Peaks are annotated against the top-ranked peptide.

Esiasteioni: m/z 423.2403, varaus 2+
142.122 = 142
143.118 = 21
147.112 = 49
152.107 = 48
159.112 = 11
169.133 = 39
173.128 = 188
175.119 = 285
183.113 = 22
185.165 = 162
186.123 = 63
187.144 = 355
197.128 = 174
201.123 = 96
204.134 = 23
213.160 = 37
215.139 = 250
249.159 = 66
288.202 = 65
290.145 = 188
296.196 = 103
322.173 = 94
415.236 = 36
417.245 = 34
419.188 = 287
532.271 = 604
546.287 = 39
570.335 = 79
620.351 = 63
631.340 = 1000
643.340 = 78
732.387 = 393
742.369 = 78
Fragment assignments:
ion	m/z
y1	175.12
y2	288.20
y3	417.25
y4	532.27
y5	631.34
y6	732.39
b2	215.14
b2-H2O	197.13
b3-H2O	296.20
a2	187.14
TV-CO internal	173.13
TV-H2O internal	183.11
TV internal	201.12
Top candidate: LTVDELR (0.50); ITVDELR (0.50)
I/L variants: identical fragment masses.

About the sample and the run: Sample conditions: extract: SP3 protein extraction, tryptic peptides. Proteins were digested with trypsin. Note that the instrument was Q Exactive.